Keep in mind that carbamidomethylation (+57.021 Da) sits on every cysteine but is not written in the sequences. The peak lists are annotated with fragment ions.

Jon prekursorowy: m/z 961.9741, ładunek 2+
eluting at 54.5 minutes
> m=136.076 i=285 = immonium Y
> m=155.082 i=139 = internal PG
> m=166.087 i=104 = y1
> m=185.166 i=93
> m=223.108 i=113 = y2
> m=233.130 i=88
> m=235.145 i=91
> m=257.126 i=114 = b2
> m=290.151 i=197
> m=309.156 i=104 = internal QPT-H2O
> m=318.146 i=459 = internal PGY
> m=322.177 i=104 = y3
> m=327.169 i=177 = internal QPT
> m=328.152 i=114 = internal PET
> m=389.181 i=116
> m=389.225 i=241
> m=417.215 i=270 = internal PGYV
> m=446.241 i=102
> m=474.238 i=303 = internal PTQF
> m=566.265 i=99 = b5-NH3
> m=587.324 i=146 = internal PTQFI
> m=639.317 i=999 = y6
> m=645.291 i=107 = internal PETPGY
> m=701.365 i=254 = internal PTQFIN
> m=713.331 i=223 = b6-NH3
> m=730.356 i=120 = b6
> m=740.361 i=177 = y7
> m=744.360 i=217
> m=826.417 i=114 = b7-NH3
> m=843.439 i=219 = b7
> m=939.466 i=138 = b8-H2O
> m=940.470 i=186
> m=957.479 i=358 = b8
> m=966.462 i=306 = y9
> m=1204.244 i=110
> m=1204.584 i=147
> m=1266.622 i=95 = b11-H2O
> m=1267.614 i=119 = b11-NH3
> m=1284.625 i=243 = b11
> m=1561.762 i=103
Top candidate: QQPTQFINPETPGYVGF
Assignment confidence: very strong
Modified residues: none; Molecular formula: C89H127N21O27; Calculated monoisotopic mass: 1921.9210 Da; Matched intensity: 78%; Protein match: Septin-2 (SEPTIN2, Q15019); Protein's organism: Homo sapiens; Order not shown by the fragments: P3-F6, P9-E10, P12-Y14

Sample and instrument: Species sampled: Homo sapiens. These are HCD spectra.